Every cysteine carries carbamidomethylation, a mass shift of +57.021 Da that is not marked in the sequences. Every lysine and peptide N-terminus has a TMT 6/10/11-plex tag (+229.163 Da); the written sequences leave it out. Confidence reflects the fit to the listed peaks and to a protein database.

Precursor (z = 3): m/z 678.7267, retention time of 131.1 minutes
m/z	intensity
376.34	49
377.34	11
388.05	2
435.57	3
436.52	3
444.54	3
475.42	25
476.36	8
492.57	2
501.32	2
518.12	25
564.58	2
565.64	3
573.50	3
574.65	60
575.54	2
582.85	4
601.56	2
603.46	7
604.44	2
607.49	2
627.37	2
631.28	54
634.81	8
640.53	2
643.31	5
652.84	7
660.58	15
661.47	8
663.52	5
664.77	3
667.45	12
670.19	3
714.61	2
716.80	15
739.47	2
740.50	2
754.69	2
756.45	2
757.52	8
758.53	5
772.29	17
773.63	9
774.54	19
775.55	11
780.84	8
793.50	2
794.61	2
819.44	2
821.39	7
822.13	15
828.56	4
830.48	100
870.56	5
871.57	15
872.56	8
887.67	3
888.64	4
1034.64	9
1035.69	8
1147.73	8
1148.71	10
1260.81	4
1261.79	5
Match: EIENGVYLINGQVK [firm]
Molecular formula: C86[13C]8H154N20[15N]2O27; Precursor mass error: +1.0 ppm; Intensity explained: 56%; Cleavages seen: 8 of 13; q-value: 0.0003; Protein match: Protein odr-4 homolog (ODR4, Q5SWX8); Residues whose order the peaks leave open: E1-E3, N4-V6, N10-G11
Labelled peaks:
574.65 b8²⁺
631.28 b9²⁺
376.34 y1
518.12 b7²⁺
475.42 y2
774.54 y5
716.80 b11²⁺
660.58 y4 or y10²⁺
871.57 b6
775.55 y5 iso1
377.34 y1 iso1
1034.64 b7
757.52 y5-NH3
1147.73 b8
872.56 b6 iso1
476.36 y2 iso1
603.46 y3
758.53 y5-NH3 iso1
870.56 y6-NH3
1260.81 b9
887.67 y6
601.56 b3
604.44 y3 iso1

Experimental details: The specimen is from Homo sapiens. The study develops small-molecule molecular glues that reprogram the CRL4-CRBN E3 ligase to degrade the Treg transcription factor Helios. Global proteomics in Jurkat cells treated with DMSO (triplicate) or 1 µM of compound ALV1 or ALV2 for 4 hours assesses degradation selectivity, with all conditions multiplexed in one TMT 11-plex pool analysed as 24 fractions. Recorded for this sample: run type: fraction series; strain: Jurkat; material: cells; health: T-cell acute lymphoblastic leukemia cell line; time: 4 hours; tmt channels: vehicle (DMSO) x3, ALV1 1 µM, ALV2 1 µM; fraction: 12. Cleavage enzyme: trypsin. Acquisition details: instrument Orbitrap Fusion Lumos, fragmentation CID. Fragment masses are of low resolution, good to about 0.5 m/z.